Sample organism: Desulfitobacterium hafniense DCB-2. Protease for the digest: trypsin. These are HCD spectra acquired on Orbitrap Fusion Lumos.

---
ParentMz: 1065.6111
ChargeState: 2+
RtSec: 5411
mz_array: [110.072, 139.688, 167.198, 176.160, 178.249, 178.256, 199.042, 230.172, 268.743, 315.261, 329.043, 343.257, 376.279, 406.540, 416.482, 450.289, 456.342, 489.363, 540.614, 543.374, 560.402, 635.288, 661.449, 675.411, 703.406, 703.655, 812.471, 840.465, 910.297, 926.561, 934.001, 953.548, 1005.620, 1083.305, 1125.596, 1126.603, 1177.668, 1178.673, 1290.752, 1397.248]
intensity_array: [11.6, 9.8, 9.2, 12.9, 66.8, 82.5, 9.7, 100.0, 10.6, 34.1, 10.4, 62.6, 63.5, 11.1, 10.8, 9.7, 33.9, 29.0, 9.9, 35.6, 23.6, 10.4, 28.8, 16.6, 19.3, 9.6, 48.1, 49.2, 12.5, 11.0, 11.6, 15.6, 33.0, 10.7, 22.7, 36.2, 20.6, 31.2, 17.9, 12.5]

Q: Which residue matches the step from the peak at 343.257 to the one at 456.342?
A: Taking the difference yields 113.085, in agreement with leucine or isoleucine (L/I), residue mass 113.084.

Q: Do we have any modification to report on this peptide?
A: Yes, the peptide bears a TMT 6/10/11-plex tag on the N-terminus, carbamidomethylation on C4, deamidation on N8 and a TMT 6/10/11-plex tag on K16.

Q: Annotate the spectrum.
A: 110.072 H immonium, 230.172 whole tag, 315.261 a1+, 343.257 b1+, 376.279 y1+, 456.342 b2+, 489.363 y2+, 543.374 b3+, 560.402 y3+, 661.449 y4+, 675.411 a4+, 703.406 b4+, 812.471 a5+, 840.465 b5+, 953.548 b6+, 1005.620 y8+, 1125.596 b8+, 1177.668 y10+, 1290.752 y11+

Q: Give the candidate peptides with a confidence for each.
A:
  (tmt)-LISC(cam)HLGN(deam)GSSITAIK(tmt) 98%